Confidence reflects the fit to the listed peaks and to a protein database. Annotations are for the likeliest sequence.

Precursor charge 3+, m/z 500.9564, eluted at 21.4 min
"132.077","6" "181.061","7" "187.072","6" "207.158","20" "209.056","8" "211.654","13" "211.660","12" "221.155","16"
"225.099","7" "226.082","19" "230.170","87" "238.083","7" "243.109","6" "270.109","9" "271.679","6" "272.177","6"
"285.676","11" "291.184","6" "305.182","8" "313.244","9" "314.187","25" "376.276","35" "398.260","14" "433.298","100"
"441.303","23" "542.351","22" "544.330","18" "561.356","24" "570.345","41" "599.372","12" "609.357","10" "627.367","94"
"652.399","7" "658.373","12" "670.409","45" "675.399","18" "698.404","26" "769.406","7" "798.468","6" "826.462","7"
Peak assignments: 376.28 = y1, 433.30 = y2, 561.36 = y3, 675.40 = y4, 544.33 = b3, 698.40 = b5, 826.46 = b6, 658.37 = y4-NH3, 398.26 = b2-NH3, 670.41 = a5, 798.47 = a6, 230.17 = tag ion
Likeliest peptide: K(tmt)GEGPQNQGK(tmt)
Certainty: about even, 45%
Runners-up: (tmt)-KGEGPQNQGK(tmt) (about even, 45%)
Observed mass: 1499.847 Da

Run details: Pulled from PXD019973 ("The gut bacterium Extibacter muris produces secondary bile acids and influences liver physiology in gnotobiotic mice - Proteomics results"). Sample: Mus musculus. The sample: material: liver. The enzyme used for digestion was trypsin. The mass spectrometer was Q Exactive HF.